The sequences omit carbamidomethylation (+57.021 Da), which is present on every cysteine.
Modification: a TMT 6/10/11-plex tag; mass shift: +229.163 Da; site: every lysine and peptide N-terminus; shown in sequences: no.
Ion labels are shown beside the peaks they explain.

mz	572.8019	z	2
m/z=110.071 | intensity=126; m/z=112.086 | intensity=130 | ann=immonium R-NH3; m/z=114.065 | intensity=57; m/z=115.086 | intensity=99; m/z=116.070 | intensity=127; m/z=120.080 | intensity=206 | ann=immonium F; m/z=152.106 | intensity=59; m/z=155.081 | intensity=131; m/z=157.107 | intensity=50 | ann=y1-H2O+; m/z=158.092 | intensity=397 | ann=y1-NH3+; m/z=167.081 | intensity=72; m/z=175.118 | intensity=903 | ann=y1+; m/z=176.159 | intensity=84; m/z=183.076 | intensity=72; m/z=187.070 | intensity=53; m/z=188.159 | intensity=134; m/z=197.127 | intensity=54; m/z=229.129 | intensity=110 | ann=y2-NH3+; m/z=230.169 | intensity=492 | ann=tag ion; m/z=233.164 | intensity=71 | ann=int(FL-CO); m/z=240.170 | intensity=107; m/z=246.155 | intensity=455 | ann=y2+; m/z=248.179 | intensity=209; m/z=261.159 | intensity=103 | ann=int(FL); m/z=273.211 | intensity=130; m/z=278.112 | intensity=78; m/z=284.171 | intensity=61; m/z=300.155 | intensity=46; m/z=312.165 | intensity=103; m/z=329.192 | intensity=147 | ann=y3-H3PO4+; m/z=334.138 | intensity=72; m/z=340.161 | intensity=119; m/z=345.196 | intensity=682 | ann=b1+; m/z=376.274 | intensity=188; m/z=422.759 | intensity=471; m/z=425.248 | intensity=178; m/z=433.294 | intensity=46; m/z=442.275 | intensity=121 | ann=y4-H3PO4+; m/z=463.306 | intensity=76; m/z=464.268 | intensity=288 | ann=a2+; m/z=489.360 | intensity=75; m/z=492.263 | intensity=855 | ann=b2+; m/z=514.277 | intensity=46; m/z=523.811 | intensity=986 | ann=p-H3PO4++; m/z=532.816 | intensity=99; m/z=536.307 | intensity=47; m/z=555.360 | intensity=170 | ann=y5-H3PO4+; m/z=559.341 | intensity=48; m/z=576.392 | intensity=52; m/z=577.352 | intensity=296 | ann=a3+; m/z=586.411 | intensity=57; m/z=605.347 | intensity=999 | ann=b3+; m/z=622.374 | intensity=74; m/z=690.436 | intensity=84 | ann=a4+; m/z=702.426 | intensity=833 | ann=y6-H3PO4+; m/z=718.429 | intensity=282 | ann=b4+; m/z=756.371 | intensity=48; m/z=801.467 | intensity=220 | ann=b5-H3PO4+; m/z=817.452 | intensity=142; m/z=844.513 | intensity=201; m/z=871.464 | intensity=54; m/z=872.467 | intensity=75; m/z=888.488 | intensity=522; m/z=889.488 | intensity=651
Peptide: DFLLT(ph)AR, high
Backbone bonds with an ion: 6 of 6
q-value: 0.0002
Source protein: Large ribosomal subunit protein eL38 (RPL38, P63173)
Taxon: Homo sapiens
Observed mass: 1143.589 Da
Order not fixed by the main ion series: none

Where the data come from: Source organism: Homo sapiens. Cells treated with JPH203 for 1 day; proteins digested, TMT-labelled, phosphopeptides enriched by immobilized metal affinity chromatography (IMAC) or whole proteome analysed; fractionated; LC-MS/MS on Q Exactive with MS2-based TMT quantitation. Recorded for this sample: strain: KKU-100; material: biliary tract cancer cells; extract: IMAC phosphopeptide enrichment. Proteins were cut into peptides with trypsin. Data were collected on Q Exactive.